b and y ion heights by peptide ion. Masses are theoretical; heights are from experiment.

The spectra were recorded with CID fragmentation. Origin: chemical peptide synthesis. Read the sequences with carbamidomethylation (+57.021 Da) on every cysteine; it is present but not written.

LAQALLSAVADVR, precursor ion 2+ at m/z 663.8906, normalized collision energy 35
185.128 1 b2
274.187 349 y2
313.187 81 b3
359.198 3 y7²⁺
384.224 111 b4
389.214 429 y3
415.740 2 y8²⁺
460.251 497 y4
472.282 2 y9²⁺
497.308 341 b5
559.320 605 y5
571.830 204 y11²⁺
607.349 18 y12²⁺
610.392 551 b6
630.357 587 y6
697.424 248 b7
717.389 999 y7
768.461 237 b8
830.473 774 y8
867.530 400 b9
938.567 380 b10
943.557 205 y9
1014.594 145 y10
1053.594 116 b11
1142.653 13 y11
1152.662 98 b12
1213.690 1 y12

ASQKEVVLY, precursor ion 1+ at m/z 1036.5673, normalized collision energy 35
295.165 1 y2
394.234 1 y3
415.230 22 b4
493.302 1 y4
544.273 66 b5
622.345 4 y5
643.341 225 b6
742.409 519 b7
750.440 25 y6
855.493 999 b8
878.498 10 y7
965.530 3 y8

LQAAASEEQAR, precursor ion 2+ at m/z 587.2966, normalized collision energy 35
175.119 12 y1
242.150 294 b2
246.156 36 y2
313.187 175 b3
360.170 1 y6²⁺
374.215 45 y3
384.224 110 b4
395.688 8 y7²⁺
431.207 2 y8²⁺
455.261 153 b5
466.725 17 y9²⁺
503.257 101 y4
530.755 47 y10²⁺
542.293 33 b6
632.300 124 y5
671.336 40 b7
719.332 480 y6
790.369 373 y7
800.378 35 b8
861.406 363 y8
928.437 41 b9
932.443 999 y9
999.474 42 b10
1060.502 4 y10

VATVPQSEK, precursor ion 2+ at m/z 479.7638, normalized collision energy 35
147.113 9 y1
171.113 102 b2
246.127 5 y4²⁺
272.160 80 b3
276.155 9 y2
294.653 49 y5²⁺
344.187 15 y6²⁺
363.187 25 y3
371.229 167 b4
394.711 68 y7²⁺
430.230 74 y8²⁺
468.282 13 b5
491.246 6 y4
588.299 999 y5
596.340 15 b6
683.372 12 b7
687.367 104 y6
788.415 456 y7
812.415 17 b8
859.452 35 y8

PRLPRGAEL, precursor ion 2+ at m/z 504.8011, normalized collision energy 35
232.653 5 b4²⁺
254.161 292 b2
261.145 33 y2
273.156 1 y5²⁺
310.703 260 b5²⁺
321.682 4 y6²⁺
332.182 15 y3
339.214 110 b6²⁺
367.245 99 b3
374.732 123 b7²⁺
378.224 11 y7²⁺
389.203 43 y4
439.254 999 b8²⁺
456.275 110 y8²⁺
464.298 44 b4
545.304 35 y5
620.399 85 b5
642.357 363 y6
677.421 8 b6
748.458 58 b7
755.441 544 y7
877.500 34 b8
911.542 2 y8

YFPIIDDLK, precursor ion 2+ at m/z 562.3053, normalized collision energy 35
260.197 37 y2
302.171 1 y5²⁺
311.139 265 b2
375.224 6 y3
407.239 500 y7²⁺
408.192 142 b3
480.774 17 y8²⁺
490.251 14 y4
521.276 9 b4
603.335 29 y5
634.360 15 b5
716.419 55 y6
749.387 34 b6
813.472 999 y7
864.414 29 b7
960.540 3 y8
977.498 5 b8

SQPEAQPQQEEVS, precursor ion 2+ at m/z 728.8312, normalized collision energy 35
205.118 1 y2
216.098 3 b2
313.151 1 b3
334.161 5 y3
442.193 23 b4
463.203 16 y4
513.230 85 b5
591.262 23 y5
641.289 809 b6
738.342 3 b7
816.373 999 y7
866.400 31 b8
944.432 123 y8
994.459 45 b9
1015.469 50 y9
1123.501 19 b10
1144.512 1 y10
1241.564 6 y11
1252.544 58 b11
1351.612 1 b12

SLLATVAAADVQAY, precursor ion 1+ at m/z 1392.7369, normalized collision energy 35
480.245 4 y4
486.292 3 b5
585.361 23 b6
595.272 6 y5
656.398 27 b7
666.309 16 y6
727.435 63 b8
737.346 39 y7
798.472 104 b9
808.384 64 y8
907.452 21 y9
913.499 261 b10
1008.500 15 y10
1012.567 372 b11
1079.537 10 y11
1140.626 207 b12
1192.621 15 y12
1211.663 999 b13
1305.705 1 y13

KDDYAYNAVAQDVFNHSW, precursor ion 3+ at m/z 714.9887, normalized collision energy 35
205.097 68 y1
215.098 25 y3²⁺
244.129 69 b2
272.119 7 y4²⁺
292.129 108 y2
297.132 24 b5²⁺
345.653 40 y5²⁺
359.156 68 b3
395.188 74 y6²⁺
429.188 202 y3
435.685 21 b7²⁺
471.204 325 b8²⁺
516.730 131 y8²⁺
520.738 300 b9²⁺
522.219 44 b4
543.231 407 y4
552.249 246 y9²⁺
556.256 169 b10²⁺
593.257 208 b5
620.286 190 b11²⁺
637.302 236 y11²⁺
677.799 643 b12²⁺
690.299 770 y5
694.323 622 y12²⁺
727.333 244 b13²⁺
756.320 195 b6
775.855 94 y13²⁺
789.368 254 y6
800.868 220 b14²⁺
811.373 123 y14²⁺
857.889 270 b15²⁺
870.363 193 b7
892.905 86 y15²⁺
904.395 358 y7
926.418 636 b16²⁺
941.400 498 b8
950.418 202 y16²⁺
969.935 999 b17²⁺
1007.932 281 y17²⁺
1032.453 248 y8
1040.468 318 b9
1103.490 313 y9
1111.505 137 b10
1202.559 50 y10
1239.564 19 b11
1273.596 11 y11
1354.591 19 b12
1453.659 12 b13

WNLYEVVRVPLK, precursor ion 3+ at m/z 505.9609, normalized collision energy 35
147.113 12 y1
179.128 1 y3²⁺
260.197 2 y2
301.130 217 b2
306.713 70 y5²⁺
356.247 124 y6²⁺
357.250 60 y3
405.782 395 y7²⁺
414.214 86 b3
456.318 47 y4
470.303 336 y8²⁺
530.782 9 b8²⁺
551.835 691 y9²⁺
577.277 7 b4
580.317 9 b9²⁺
608.377 999 y10²⁺
612.419 32 y5
628.843 6 b10²⁺
665.398 879 y11²⁺
685.385 221 b11²⁺
706.320 9 b5
711.488 12 y6
805.388 1 b6
810.556 10 y7
904.456 1 b7
939.599 7 y8
1060.557 1 b8
1102.662 2 y9
1159.626 2 b9
1256.679 1 b10

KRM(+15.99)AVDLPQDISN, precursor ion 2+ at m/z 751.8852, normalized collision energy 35
220.093 16 y2
285.203 18 b2
333.177 66 y3
359.189 6 b6²⁺
432.239 19 b3
448.204 25 y4
464.258 18 b8²⁺
503.276 20 b4
528.287 159 b9²⁺
585.800 945 b10²⁺
602.344 182 b5
642.342 877 b11²⁺
673.315 647 y6
685.858 632 b12²⁺
687.838 75 y12²⁺
717.371 999 b6
786.399 869 y7
830.455 664 b7
901.426 54 y8
927.508 46 b8
1000.495 27 y9
1055.567 72 b9
1071.532 9 y10
1170.594 191 b10
1218.567 22 y11
1283.678 41 b11
1370.710 6 b12
1374.668 57 y12

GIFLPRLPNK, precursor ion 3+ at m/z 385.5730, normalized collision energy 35
131.081 1 y2²⁺
147.113 4 y1
171.113 330 b2
179.608 1 y3²⁺
236.150 1 y4²⁺
261.156 8 y2
314.200 11 y5²⁺
318.181 45 b3
342.713 4 b6²⁺
358.208 14 y3
362.727 145 y6²⁺
399.255 2 b7²⁺
419.269 221 y7²⁺
431.265 20 b4
447.782 3 b8²⁺
471.293 3 y4
492.803 999 y8²⁺
504.803 7 b9²⁺
528.318 3 b5
549.345 2 y9²⁺
627.394 2 y5
684.419 1 b6
724.446 11 y6
797.503 1 b7
837.531 1 y7